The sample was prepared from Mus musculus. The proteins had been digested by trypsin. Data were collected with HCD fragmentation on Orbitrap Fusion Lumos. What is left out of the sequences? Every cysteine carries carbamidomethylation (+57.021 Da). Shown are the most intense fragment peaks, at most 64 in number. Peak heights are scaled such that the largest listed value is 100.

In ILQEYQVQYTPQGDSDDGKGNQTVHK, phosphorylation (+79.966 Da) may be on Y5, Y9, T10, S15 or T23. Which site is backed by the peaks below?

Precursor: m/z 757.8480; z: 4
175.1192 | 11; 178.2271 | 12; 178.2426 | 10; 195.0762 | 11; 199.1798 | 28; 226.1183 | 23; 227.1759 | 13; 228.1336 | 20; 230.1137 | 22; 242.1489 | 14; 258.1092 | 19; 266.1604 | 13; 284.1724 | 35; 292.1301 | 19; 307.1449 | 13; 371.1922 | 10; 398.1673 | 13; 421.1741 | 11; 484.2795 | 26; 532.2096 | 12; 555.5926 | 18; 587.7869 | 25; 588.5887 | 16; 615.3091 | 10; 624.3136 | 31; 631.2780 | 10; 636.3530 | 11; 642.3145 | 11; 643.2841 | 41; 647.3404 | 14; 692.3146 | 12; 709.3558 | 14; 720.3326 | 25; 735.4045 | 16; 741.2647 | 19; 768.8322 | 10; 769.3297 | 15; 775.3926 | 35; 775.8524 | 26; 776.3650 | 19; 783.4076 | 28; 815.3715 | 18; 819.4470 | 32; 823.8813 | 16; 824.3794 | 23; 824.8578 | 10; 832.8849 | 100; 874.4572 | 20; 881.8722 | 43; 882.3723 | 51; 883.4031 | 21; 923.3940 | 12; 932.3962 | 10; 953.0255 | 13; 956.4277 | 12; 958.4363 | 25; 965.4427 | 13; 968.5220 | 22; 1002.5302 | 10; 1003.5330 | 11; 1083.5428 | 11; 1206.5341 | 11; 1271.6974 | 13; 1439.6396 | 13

Assigned site S15: ILQEYQVQYTPQGDS(ph)DDGKGNQTVHK. A fit to y14 2+ at 769.3297 and y16 2+ at 881.8722 is obtained with S15 and not with T10. Ion(s) y14 2+ at 769.3297, y16 2+ at 881.8722 and y17 2+ at 932.3962: match for S15, no match for Y9. A fit to y7 at 783.4076, y9 at 968.5220 and y10 at 1083.5428 is obtained with S15 and not with T23.

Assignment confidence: confident, 99%
Assignments: {"199.1798": "a2", "227.1759": "b2", "266.1604": "y2-H2O", "284.1724": "y2", "371.1922": "int LQE", "398.1673": "int PQGD", "421.1741": "int QEY", "484.2795": "b4", "647.3404": "b5", "709.3558": "y6-NH3", "720.3326": "y14-H3PO4 2+", "769.3297": "y14 2+", "775.3926": "b6", "783.4076": "y7", "832.8849": "y16-H3PO4 2+", "874.4572": "b7", "881.8722": "y16 2+", "882.3723": "y16 2+ isotope", "883.4031": "y17-H3PO4 2+", "923.3940": "y17-H2O 2+", "932.3962": "y17 2+", "968.5220": "y9", "1002.5302": "b8", "1003.5330": "b8 isotope", "1083.5428": "y10", "1439.6396": "y14-H3PO4"}